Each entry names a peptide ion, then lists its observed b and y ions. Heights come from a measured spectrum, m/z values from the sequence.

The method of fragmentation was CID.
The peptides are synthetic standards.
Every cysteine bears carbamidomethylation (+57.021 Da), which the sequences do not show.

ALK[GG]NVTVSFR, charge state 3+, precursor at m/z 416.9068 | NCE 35
175.119: 6.00 y1
185.128: 8.00 b2
205.113: 1.00 y3^2
214.137: 3.00 b3^2
254.648: 16.00 y4^2
305.171: 18.99 y5^2
320.692: 18.99 b5^2
322.187: 12.00 y2
354.706: 3.00 y6^2
371.216: 75.00 b6^2
409.219: 52.98 y3
420.751: 7.00 b7^2
427.266: 4.00 b3
464.267: 5.00 b8^2
508.288: 100.00 y4
532.796: 35.01 y8^2
541.309: 5.00 b4
609.336: 35.01 y5
640.378: 22.00 b5
741.425: 9.00 b6

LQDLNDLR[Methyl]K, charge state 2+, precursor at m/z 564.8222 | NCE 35
242.150: 18.99 b2
317.230: 4.00 y2
330.195: 1.00 y5^2
357.177: 29.00 b3
386.737: 6.00 y6^2
430.314: 34.01 y3
444.251: 28.00 y7^2
470.261: 3.00 b4
491.769: 4.00 b8^2
508.280: 20.00 y8^2
545.341: 12.00 y4
584.304: 1.00 b5
659.383: 31.01 y5
699.331: 11.00 b6
772.468: 35.01 y6
887.495: 100.00 y7
982.532: 7.00 b8
1015.553: 1.00 y8

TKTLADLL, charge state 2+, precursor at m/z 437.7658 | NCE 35
132.102: 17.00 y1
230.150: 24.00 b2
245.186: 23.00 y2
315.676: 2.00 b6^2
331.198: 3.00 b3
360.213: 18.99 y3
372.219: 41.99 b7^2
431.250: 4.00 y4
444.282: 18.01 b4
515.319: 37.01 b5
544.334: 2.00 y5
630.346: 32.01 b6
645.382: 36.01 y6
743.430: 100.00 b7

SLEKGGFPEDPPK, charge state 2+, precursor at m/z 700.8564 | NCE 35
244.166: 6.00 y2
341.218: 66.02 y3
341.674: 7.00 y6^2
456.245: 2.00 y4
515.282: 1.00 b5
536.277: 2.00 y10^2
572.304: 1.00 b6
600.798: 3.00 y11^2
682.341: 9.00 y6
719.372: 7.00 b7
829.409: 1.00 y7
886.430: 3.00 y8
943.452: 16.00 y9
945.468: 5.00 b9
1060.495: 100.00 b10
1071.547: 2.00 y10

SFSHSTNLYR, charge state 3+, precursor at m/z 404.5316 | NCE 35
226.137: 1.00 y3^2
235.108: 11.00 b2
283.158: 2.00 y4^2
324.143: 2.00 b6^2
338.182: 15.00 y2
381.164: 4.00 b7^2
437.706: 4.00 b8^2
451.266: 9.00 y3
489.244: 100.00 y8^2
562.778: 7.00 y9^2
565.309: 5.00 y4
647.278: 1.00 b6
753.389: 1.00 y6
761.321: 2.00 b7

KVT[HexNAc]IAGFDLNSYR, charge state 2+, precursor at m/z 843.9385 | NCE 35
338.182: 4.00 y2
425.214: 15.00 y3
460.758: 2.00 b7^2
486.233: 4.00 y8^2
521.751: 3.00 y9^2
532.298: 1.00 b3
539.257: 15.00 y4
578.293: 6.00 y10^2
631.835: 4.00 b10^2
645.382: 3.00 b4
652.341: 77.00 y5
675.351: 2.00 b11^2
716.419: 6.00 b5
730.357: 9.00 y11^2
756.883: 2.00 b12^2
767.368: 23.00 y6
773.440: 5.00 b6
779.891: 15.00 y12^2
914.437: 18.99 y7
971.458: 100.00 y8
1035.536: 32.01 b8
1042.495: 95.02 y9
1148.620: 2.00 b9
1155.579: 46.00 y10
1262.663: 2.00 b10
1459.706: 10.00 y11
1512.758: 4.00 b12
1558.775: 10.00 y12

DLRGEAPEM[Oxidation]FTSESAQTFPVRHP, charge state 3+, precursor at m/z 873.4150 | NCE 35
385.219: 4.17 b3
409.231: 12.50 y3
491.267: 4.17 y8^2
508.299: 16.66 y4
570.301: 8.33 y10^2
571.283: 20.84 b5
581.763: 4.17 b10^2
605.352: 100.00 y5
632.287: 12.50 b11^2
634.823: 4.17 y11^2
642.321: 45.83 b6
678.339: 4.17 y12^2
728.863: 4.17 y13^2
739.373: 8.33 b7
740.325: 12.50 b13^2
752.420: 41.67 y6
783.841: 8.33 b14^2
802.397: 20.84 y14^2
819.359: 29.17 b15^2
853.468: 45.83 y7
883.388: 4.17 b16^2
933.912: 16.66 b17^2
981.526: 25.00 y8
988.962: 12.50 y17^2
1007.447: 16.66 b18^2
1015.451: 16.66 b9
1024.481: 12.50 y18^2
1052.564: 12.50 y9
1117.513: 8.33 y20^2
1139.596: 16.66 y10
1162.520: 12.50 b10
1183.558: 50.00 b21^2
1195.563: 4.17 y21^2
1252.105: 37.50 y22^2
1263.567: 12.50 b11
1268.638: 4.17 y11
1355.670: 4.17 y12
1479.642: 8.33 b13
1637.711: 4.17 b15

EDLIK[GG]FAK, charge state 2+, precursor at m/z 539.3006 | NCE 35
218.150: 8.00 y2
245.077: 8.00 b2
357.195: 3.00 b5^2
358.161: 15.00 b3
360.724: 8.00 y5^2
365.218: 48.00 y3
417.266: 24.00 y6^2
430.729: 1.00 b6^2
466.248: 2.00 b7^2
471.245: 9.00 b4
474.779: 5.00 y7^2
607.356: 100.00 y4
713.383: 7.00 b5
720.440: 27.00 y5
833.524: 14.00 y6
860.451: 3.00 b6
931.488: 11.00 b7
948.551: 5.00 y7

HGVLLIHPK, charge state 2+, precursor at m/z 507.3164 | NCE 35
147.113: 2.00 y1
195.088: 26.00 b2
244.166: 54.00 y2
247.658: 3.00 y4^2
294.156: 22.00 b3
360.742: 7.00 y6^2
381.224: 11.00 y3
385.737: 18.01 b7^2
407.240: 18.01 b4
410.276: 2.00 y7^2
434.264: 7.00 b8^2
438.787: 6.00 y8^2
494.309: 12.00 y4
520.324: 12.00 b5
607.393: 18.01 y5
633.408: 32.01 b6
720.477: 56.98 y6
770.467: 100.00 b7
819.545: 31.01 y7
867.520: 6.00 b8
876.567: 47.00 y8

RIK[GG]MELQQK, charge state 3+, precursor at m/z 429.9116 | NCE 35
135.600: 2.00 b2^2
147.113: 8.00 y1
256.669: 35.01 b3^2
258.661: 10.00 y4^2
270.192: 25.00 b2
275.171: 10.00 y2
322.189: 35.01 b4^2
323.182: 3.00 y5^2
386.710: 52.00 b5^2
388.702: 16.00 y6^2
403.230: 35.01 y3
443.252: 25.00 b6^2
507.282: 26.00 b7^2
509.771: 12.00 y7^2
512.330: 30.00 b3
516.314: 100.00 y4
566.313: 7.00 y8^2
571.311: 33.01 b8^2
643.371: 12.00 b4
645.357: 58.98 y5
772.413: 9.00 b5
776.397: 21.00 y6
885.497: 2.00 b6
1013.556: 1.00 b7

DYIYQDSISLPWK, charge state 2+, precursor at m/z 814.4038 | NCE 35
279.098: 11.00 b2
333.192: 5.00 y2
392.182: 15.00 b3
430.245: 100.00 y3
543.329: 45.00 y4
555.245: 7.00 b4
618.817: 7.00 y10^2
630.361: 42.99 y5
675.359: 17.00 y11^2
683.304: 9.00 b5
743.445: 8.00 y6
756.890: 3.00 y12^2
798.330: 8.00 b6
830.477: 12.00 y7
885.362: 5.00 b7
945.504: 31.01 y8
998.447: 25.00 b8
1073.563: 30.00 y9
1085.479: 32.01 b9
1198.563: 37.01 b10
1236.626: 58.01 y10
1295.615: 2.00 b11
1349.710: 7.00 y11
1481.695: 8.00 b12

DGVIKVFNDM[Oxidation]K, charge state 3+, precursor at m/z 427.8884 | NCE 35
173.056: 2.00 b2
272.124: 8.00 b3
294.148: 2.00 y2
385.208: 2.00 b4
409.175: 3.00 y3
449.229: 12.00 y7^2
505.771: 100.00 y8^2
523.218: 4.00 y4
555.305: 16.00 y9^2
583.816: 1.00 y10^2

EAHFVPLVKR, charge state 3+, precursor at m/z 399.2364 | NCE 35
303.214: 40.00 y2
306.713: 100.00 y5^2
356.247: 100.00 y6^2
402.282: 40.00 y3
429.782: 80.00 y7^2
498.311: 60.00 y8^2
612.419: 20.00 y5